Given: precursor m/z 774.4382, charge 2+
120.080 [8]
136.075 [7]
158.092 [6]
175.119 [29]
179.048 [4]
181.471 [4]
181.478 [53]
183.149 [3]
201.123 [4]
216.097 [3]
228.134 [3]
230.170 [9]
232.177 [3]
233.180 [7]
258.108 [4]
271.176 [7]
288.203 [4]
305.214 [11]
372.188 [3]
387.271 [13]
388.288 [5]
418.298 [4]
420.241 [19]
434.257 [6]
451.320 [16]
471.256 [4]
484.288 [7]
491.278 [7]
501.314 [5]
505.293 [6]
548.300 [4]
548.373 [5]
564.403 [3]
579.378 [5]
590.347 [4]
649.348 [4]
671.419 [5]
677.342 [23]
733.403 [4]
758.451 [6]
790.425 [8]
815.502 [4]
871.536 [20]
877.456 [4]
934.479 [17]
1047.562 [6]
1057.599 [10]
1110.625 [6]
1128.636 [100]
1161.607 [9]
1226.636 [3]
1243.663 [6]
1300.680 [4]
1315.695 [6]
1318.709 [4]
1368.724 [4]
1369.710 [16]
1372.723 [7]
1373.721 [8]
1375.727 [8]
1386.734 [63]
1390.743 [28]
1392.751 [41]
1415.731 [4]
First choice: (+304.21)-DAGQ(+0.98)ISGLNVLR
Certainty: 99%
Runners-up: none
Mods: a TMTpro tag on the N-terminus and deamidation on Q4 | Monoisotopic mass: 1546.8640 Da | Precursor mass error: -1.4 ppm | Explained intensity: 48% | Backbone bonds with an ion: 11 of 11 | Observed mass: 1546.862 Da | Stretches of unproven order: none
Ions assigned:
175.119	y(1)
288.203	y(2)
387.271	y(3)
501.314	y(4)
671.419	y(6)
758.451	y(7)
871.536	y(8)
1057.599	y(10)
1128.636	y(11)
420.241	b(1)
491.278	b(2)
548.300	b(3)
677.342	b(4)
790.425	b(5)
877.456	b(6)
934.479	b(7)
1047.562	b(8)
1161.607	b(9)
158.092	y(1)-17
271.176	y(2)-17
484.288	y(4)-17
1110.625	y(11)-18
649.348	a(4)
201.123	int IS
228.134	int LN
258.108	int AGQ(+0.98)
372.188	int SGLN
305.214	whole tag

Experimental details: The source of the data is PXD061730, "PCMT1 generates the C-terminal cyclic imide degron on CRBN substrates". The study's record names Homo sapiens and Mus musculus. The study tests whether the enzyme PCMT1 forms the C-terminal cyclic imide degron recognised by cereblon (CRBN), and how PCMT1 and CRBN regulate substrates such as GLUL and PPA1. The deposited runs are high-pH fractions of one TMT-multiplexed proteome of hippocampus from wild-type and Crbn knockout mice, with 4 mice per genotype. Proteolysis was carried out with trypsin. Precursors were fragmented using HCD; instrument: Orbitrap Eclipse.